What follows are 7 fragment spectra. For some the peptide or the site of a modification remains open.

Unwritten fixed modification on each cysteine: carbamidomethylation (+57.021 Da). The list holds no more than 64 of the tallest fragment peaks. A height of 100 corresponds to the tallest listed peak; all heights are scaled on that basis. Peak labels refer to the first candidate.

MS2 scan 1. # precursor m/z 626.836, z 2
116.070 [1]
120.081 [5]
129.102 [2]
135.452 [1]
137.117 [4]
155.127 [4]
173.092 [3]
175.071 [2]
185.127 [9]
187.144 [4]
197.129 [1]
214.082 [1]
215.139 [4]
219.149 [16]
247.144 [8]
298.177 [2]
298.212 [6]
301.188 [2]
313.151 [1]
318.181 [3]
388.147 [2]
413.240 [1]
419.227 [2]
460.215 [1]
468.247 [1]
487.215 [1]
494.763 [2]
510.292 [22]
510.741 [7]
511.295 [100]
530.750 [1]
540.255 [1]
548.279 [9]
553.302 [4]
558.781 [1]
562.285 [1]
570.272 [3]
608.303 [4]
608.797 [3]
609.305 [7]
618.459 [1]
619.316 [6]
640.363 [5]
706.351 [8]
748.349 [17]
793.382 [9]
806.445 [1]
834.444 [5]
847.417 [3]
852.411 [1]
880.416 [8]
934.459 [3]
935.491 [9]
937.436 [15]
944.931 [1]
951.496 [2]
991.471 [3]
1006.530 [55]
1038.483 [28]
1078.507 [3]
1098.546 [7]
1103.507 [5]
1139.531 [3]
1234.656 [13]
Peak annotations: {"y1": 155.127, "y5": 640.363, "y7": 834.444, "y8": 935.491, "y8++": 468.247, "y9": 1006.530, "y10++": 553.302, "b2": 247.144, "b3": 318.181, "b4": 419.227, "b8": 806.445, "b10": 1098.546, "y1-H2O": 137.117, "y9-H2O++": 494.763, "b9-H2O": 951.496, "a2": 219.149, "immonium F": 120.081}
Proposed peptide: FVATGHGK(+8)YEK(+8)
Confidence: secure
Other contenders: none
Formula: C45[13C]12H85N11[15N]4O16
From protein: Lymphocyte-specific protein 1 (LSP1, P33241)

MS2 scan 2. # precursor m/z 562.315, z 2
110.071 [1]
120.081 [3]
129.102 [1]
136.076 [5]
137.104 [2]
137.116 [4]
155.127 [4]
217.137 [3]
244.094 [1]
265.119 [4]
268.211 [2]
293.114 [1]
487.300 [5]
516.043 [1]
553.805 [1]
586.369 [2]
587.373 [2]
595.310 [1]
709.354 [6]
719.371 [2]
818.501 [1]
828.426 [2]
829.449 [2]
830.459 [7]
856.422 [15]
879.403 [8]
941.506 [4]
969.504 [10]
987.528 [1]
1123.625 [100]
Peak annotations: {"y1": 155.127, "y2": 268.211, "b5": 595.310, "b6": 709.354, "b7": 856.422, "b8": 969.504, "y1-H2O": 137.116, "a7": 828.426, "a8": 941.506, "prec-NH3++": 553.805, "prec": 1123.625, "immonium F": 120.081}
Proposed peptide: AR(+10)VEENFLK(+8)
Confidence: secure
Other contenders: none
Formula: C37[13C]12H80N8[15N]6O15
From protein: PAT complex subunit CCDC47 (CCDC47, Q96A33)

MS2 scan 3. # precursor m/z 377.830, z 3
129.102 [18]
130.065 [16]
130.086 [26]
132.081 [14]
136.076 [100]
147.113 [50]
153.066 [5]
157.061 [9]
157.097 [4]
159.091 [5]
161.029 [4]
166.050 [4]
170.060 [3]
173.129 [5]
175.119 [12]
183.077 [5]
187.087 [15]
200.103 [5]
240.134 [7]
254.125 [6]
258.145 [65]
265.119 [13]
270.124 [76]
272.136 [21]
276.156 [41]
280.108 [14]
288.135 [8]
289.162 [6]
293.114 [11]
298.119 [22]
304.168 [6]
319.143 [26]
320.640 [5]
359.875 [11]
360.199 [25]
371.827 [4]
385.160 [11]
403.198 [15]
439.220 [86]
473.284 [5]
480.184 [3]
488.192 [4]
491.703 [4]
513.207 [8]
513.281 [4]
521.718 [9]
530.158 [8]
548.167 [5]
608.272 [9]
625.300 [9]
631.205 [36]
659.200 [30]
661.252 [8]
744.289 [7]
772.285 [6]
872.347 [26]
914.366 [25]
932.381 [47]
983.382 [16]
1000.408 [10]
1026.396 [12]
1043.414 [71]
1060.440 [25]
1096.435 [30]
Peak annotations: {"y1": 175.119, "y2": 289.162, "y3": 360.199, "y4": 473.284, "y5++": 320.640, "y6++": 385.160, "y7": 932.381, "y8": 1060.440, "b2": 200.103, "b5": 659.200, "b6": 772.285, "y2-NH3": 272.136, "y7-H2O": 914.366, "y8-NH3": 1043.414, "y8-H2O++": 521.718, "b2-NH3": 183.077, "a5": 631.205, "a6": 744.289, "prec-H2O+++": 371.827, "immonium Y": 136.076}
Proposed peptide: AQYEEIANR with a calcium ion in place of two protons (+37.947 Da) (unlocalised)
Confidence: probable
Other contenders: none
From protein: Keratin, type II cytoskeletal 5 (KRT5, P13647)

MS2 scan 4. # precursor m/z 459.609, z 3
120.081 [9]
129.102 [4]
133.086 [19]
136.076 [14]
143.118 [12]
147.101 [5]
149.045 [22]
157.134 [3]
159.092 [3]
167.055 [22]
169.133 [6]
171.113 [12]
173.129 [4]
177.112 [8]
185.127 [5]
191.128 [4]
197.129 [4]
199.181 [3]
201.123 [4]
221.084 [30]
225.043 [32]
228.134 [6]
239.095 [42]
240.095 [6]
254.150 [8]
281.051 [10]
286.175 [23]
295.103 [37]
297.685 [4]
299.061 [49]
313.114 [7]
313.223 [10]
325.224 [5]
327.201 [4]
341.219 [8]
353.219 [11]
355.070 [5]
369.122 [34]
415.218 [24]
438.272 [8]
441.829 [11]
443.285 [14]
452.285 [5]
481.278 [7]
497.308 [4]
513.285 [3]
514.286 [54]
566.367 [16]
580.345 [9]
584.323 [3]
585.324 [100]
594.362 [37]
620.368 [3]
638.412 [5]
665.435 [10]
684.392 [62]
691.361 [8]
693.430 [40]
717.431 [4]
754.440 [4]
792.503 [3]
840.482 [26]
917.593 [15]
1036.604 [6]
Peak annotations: {"y1": 185.127, "y2": 286.175, "y3": 415.218, "y4": 514.286, "y5": 585.324, "y6": 684.392, "y8": 840.482, "y10": 1036.604, "b2": 171.113, "b3": 228.134, "b4": 341.219, "b5": 438.272, "b7": 594.362, "b8": 693.430, "b9": 792.503, "a2": 143.118, "a4": 313.223, "a7": 566.367, "a8": 665.435, "int. PV-CO": 169.133, "int. PV": 197.129, "int. PVG": 254.150, "int. GVVA": 327.201, "int. PVGV": 353.219, "int. PVGVV": 452.285}
Proposed peptide: LGGIPVGVVAVETR(+10)
Confidence: secure
Other contenders: none
Formula: C55[13C]6H107N13[15N]4O18
From protein: Acetyl-CoA carboxylase 1 (ACACA, Q13085)

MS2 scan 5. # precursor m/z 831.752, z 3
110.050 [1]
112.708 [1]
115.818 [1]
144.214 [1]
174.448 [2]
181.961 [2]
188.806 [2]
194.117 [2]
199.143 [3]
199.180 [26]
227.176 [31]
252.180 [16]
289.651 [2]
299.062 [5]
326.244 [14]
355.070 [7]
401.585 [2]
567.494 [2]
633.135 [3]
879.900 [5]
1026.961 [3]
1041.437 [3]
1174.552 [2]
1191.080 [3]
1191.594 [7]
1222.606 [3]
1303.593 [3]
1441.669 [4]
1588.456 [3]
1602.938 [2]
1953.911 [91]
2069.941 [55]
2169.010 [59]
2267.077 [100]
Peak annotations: {"y2": 252.180, "y17": 1953.911, "y20": 2267.077, "b2": 227.176, "b3": 326.244, "a2": 199.180, "int. VV": 199.143}
Proposed peptide: ILVVDPVTSEHELTCQAEGYPK(+8)
Confidence: probable
Other contenders: none
Formula: C103[13C]6H173N25[15N]2O37S
From protein: Programmed cell death 1 ligand 1 (CD274, Q9NZQ7)

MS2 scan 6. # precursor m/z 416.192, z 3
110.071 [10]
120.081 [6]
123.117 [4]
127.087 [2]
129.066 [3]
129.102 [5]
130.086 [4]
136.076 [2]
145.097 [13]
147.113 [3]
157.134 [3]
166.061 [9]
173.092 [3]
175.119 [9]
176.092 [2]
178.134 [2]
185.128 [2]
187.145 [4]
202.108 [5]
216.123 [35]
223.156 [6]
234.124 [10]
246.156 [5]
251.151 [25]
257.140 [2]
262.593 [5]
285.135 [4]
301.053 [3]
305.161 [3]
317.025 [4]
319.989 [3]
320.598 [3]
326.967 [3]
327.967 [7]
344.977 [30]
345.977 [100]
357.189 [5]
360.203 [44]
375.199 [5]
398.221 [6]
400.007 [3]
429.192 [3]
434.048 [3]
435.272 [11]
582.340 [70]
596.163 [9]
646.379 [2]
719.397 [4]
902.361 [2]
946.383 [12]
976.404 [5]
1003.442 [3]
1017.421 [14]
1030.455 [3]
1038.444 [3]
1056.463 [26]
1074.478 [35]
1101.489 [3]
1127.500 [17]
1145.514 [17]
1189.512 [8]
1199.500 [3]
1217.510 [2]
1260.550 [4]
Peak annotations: -
Proposed peptide: no reliable match

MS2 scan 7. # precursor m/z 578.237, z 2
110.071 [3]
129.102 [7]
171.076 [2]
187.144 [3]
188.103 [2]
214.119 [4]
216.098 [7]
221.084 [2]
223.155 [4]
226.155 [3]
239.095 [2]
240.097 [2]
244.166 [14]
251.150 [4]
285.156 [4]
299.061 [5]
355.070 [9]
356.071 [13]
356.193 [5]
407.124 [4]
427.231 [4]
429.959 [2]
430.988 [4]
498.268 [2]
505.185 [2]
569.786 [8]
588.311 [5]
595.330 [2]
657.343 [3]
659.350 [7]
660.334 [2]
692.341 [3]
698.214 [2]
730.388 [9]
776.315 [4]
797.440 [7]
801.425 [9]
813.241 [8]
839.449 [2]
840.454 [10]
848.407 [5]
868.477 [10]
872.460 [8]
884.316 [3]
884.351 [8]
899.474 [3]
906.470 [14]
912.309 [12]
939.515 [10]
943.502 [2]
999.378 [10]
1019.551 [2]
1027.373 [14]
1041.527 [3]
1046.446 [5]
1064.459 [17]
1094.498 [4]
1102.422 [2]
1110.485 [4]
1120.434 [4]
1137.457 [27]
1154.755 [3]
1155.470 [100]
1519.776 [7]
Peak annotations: {"y2": 244.166, "y7": 884.351, "y8": 999.378, "b6": 698.214, "b7": 813.241, "b8": 912.309, "y2-H2O": 226.155, "a2": 129.102, "a8": 884.316, "prec": 1155.470}
Proposed peptide: GVDCDIDVPK, carrying a calcium ion in place of two protons (+37.947 Da) at an undetermined site
Confidence: uncertain
Other contenders: none

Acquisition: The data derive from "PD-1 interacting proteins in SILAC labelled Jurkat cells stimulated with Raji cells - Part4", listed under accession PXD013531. Sampled organism(s): Homo sapiens. Protein cleavage by trypsin. What were the spectra measured on? Orbitrap Fusion Lumos. The peak lists were processed by MaxQuant, which moves fragments of known charge to their 1+ m/z.